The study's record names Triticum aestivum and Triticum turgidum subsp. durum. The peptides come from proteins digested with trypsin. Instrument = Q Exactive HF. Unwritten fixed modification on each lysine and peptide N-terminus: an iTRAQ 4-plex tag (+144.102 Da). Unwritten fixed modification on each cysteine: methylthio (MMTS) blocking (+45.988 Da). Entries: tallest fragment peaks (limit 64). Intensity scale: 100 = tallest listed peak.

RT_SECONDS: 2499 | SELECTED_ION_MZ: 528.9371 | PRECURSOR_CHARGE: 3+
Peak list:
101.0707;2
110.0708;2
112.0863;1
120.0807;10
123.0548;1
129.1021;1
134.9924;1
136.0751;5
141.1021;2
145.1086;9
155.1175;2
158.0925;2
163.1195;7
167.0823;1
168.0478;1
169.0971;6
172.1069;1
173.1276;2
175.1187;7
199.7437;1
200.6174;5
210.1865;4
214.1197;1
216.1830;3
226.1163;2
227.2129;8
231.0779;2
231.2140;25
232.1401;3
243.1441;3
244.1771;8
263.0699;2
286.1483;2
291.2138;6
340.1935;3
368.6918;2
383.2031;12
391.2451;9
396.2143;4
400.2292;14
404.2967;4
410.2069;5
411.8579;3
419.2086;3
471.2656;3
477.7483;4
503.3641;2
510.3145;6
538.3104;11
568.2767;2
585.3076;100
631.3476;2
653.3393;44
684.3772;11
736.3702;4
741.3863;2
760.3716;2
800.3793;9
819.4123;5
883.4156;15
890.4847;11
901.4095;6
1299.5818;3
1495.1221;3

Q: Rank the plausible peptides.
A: VFFDM(+15.99)TVGGAPAGR
Certainty: 0.99
Runners-up: none

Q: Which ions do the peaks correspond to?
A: [(112.0863, "R-NH3 immonium"), (120.0807, "F immonium"), (141.1021, "int(AP-CO)"), (145.1086, "tag ion"), (158.0925, "y1-NH3+"), (169.0971, "int(AP)"), (175.1187, "y1+"), (200.6174, "y4++"), (214.1197, "int(VGG)"), (216.1830, "a1+"), (226.1163, "int(GAP)"), (232.1401, "y2+"), (244.1771, "b1+"), (263.0699, "int(DM(+15.99))"), (286.1483, "y3-NH3+"), (383.2031, "y4-NH3+"), (391.2451, "b2+"), (400.2292, "y4+"), (471.2656, "y5+"), (510.3145, "a3+"), (538.3104, "b3+"), (568.2767, "y7-NH3+"), (585.3076, "y7+"), (653.3393, "b4+"), (684.3772, "y8+"), (800.3793, "b5+"), (883.4156, "b6-H2O+")]

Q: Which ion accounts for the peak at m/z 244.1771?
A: That peak, m/z 244.1771, is b1+: the first residue (V), charge 1+.

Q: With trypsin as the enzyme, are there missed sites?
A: No missed sites.

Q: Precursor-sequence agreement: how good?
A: m/z (calc) = 528.9369; error = +0.4 ppm.

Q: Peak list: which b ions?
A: b1, b2, b3, b4 and b5.